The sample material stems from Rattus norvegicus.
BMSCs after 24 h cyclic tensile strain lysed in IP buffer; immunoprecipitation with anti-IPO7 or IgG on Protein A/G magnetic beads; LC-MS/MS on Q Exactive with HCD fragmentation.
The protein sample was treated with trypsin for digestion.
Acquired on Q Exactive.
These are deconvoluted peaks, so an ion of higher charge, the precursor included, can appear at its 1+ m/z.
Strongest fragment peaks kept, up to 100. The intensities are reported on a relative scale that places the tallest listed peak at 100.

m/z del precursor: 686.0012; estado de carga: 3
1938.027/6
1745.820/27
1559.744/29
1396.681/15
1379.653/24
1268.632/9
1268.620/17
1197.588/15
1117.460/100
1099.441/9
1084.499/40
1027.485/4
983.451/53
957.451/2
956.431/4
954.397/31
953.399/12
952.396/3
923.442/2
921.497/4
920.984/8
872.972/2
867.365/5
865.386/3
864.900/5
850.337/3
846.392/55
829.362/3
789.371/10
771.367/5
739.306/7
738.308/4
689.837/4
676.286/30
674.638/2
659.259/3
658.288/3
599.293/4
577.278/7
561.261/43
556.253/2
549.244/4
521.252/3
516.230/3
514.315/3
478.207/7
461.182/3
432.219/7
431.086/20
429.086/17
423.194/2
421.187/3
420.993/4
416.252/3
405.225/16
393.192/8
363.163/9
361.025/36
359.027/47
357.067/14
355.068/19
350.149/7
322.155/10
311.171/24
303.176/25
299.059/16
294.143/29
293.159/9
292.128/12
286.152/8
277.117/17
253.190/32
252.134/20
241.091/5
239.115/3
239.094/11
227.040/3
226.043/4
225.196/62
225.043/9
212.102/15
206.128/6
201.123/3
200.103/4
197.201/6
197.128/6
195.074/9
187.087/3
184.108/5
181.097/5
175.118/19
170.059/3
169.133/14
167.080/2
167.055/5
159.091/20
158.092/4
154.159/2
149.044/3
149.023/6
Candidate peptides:
1. NPVWYQALTHGLN[Deamidated]EEQR (0.99)
Modifications: deamidation on N13
Formula: C91H134N26O29
Monoisotopic mass: 2054.9810 Da
Intensity explained: 50%
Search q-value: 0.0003
Precursor neutral mass: 2054.982 Da
Order taken from the database: N1-P2
Labelled peaks: y1-NH3+ = 158.092, W immonium = 159.091, internal PV-CO = 169.133, y1+ = 175.118, a2+ = 184.108, b2-NH3+ = 195.074, internal PV = 197.128, internal QA = 200.103, b2+ = 212.102, internal TH = 239.115, y2-NH3+ = 286.152, internal YQ = 292.128, b3-H2O+ = 293.159, b3-NH3+ = 294.143, y2+ = 303.176, b3+ = 311.171, internal WY-CO = 322.155, internal WY = 350.149, internal YQA = 363.163, internal HGLN[Deamidated] = 423.194, y3+ = 432.219, internal WYQ = 478.207, internal WYQA = 549.244, y4+ = 561.261, internal VWYQ = 577.278, y10++ = 599.293, y5-NH3+ = 659.259, y5+ = 676.286, y12-H2O++ = 689.837, y6-H2O+ = 771.367, y6+ = 789.371, y7-NH3+ = 829.362, y7+ = 846.392, y14-NH3++ = 864.900, y8+ = 983.451, y9+ = 1084.499, y10+ = 1197.588, y11+ = 1268.620, y12-NH3+ = 1379.653, y12+ = 1396.681, y13+ = 1559.744, y14+ = 1745.820